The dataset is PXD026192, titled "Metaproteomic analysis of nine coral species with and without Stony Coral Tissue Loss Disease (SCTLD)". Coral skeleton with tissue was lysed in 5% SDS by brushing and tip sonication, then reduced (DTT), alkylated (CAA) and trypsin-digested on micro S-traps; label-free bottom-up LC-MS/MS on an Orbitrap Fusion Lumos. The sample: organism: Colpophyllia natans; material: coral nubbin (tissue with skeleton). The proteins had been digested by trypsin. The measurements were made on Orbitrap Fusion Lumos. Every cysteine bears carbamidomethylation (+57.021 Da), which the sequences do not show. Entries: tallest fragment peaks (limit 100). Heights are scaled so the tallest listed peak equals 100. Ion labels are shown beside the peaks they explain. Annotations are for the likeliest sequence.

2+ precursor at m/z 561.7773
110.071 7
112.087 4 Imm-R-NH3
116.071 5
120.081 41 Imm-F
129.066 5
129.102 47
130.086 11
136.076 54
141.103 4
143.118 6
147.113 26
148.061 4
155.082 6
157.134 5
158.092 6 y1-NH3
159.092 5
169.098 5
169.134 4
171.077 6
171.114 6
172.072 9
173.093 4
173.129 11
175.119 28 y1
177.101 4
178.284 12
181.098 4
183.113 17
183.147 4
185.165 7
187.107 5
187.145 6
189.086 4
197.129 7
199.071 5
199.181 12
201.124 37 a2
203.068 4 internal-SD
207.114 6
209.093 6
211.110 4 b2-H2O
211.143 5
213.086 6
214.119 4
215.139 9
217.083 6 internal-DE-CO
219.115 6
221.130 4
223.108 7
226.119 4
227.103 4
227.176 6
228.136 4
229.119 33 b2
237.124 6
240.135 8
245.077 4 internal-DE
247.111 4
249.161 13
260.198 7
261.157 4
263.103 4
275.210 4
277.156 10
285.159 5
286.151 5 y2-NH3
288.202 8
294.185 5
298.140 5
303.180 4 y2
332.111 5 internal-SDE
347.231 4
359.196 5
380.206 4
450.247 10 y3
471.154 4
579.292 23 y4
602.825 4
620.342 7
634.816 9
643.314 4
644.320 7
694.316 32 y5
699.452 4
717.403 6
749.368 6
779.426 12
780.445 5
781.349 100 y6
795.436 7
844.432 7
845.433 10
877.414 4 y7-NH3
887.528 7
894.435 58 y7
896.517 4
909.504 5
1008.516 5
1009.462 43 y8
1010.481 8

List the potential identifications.
LDISDEFQR - 99%

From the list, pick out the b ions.
b2.

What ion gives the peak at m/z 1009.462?
m/z 1009.462 is labelled y8, which refers to the last 8 residues (DISDEFQR), charge 1+.

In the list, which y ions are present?
y1, y2, y3, y4, y5, y6, y7 and y8.

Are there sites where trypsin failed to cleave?
None.